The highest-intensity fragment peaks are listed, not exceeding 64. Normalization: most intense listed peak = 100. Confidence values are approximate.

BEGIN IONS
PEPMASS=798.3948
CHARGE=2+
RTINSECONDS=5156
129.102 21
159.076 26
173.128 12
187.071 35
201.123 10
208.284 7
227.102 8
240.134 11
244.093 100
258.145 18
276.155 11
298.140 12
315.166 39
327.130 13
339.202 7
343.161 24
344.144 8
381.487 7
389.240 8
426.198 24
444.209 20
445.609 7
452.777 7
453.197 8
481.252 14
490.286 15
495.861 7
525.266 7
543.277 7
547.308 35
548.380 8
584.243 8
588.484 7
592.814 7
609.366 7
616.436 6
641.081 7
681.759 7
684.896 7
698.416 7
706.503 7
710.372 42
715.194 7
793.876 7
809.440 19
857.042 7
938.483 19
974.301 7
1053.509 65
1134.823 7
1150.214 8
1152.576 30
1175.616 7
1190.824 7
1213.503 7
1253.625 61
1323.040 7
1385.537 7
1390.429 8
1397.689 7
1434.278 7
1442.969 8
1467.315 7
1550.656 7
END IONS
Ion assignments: 276.155 (y2); 389.240 (y3); 490.286 (y4); 547.308 (y5); 710.372 (y6); 809.440 (y7); 938.483 (y8); 1053.509 (y9); 1152.576 (y10); 1253.625 (y11); 187.071 (b2); 244.093 (b3); 343.161 (b4); 444.209 (b5); 543.277 (b6); 129.102 (y1-H2O); 258.145 (y2-H2O); 426.198 (b5-H2O); 525.266 (b6-H2O); 159.076 (a2); 315.166 (a4); 173.128 (internal VT-CO); 201.123 (internal VT); 344.144 (internal VDE)
Suggested sequence: DAGVTVDEVYGTIEK
Assignment confidence: high, 99%
Other possibilities: -
PTMs: none
Chemical formula: C69H110N16O27
Bond coverage: 12 of 14
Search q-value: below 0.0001
Protein: pyruvate, phosphate dikinase (CHLRE_17g734548v5, A0A2K3CR97)
Location: 725-739
Measured neutral mass: 1594.775 Da
Order taken from the database: D1-A2, E14-K15

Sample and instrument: Origin (species): Chlamydomonas reinhardtii. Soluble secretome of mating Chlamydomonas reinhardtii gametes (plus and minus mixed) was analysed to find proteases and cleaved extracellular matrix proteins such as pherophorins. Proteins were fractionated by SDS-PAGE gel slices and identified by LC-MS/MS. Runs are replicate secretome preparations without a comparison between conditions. Peptides were generated by digestion with trypsin. Acquisition instrument: Orbitrap Fusion.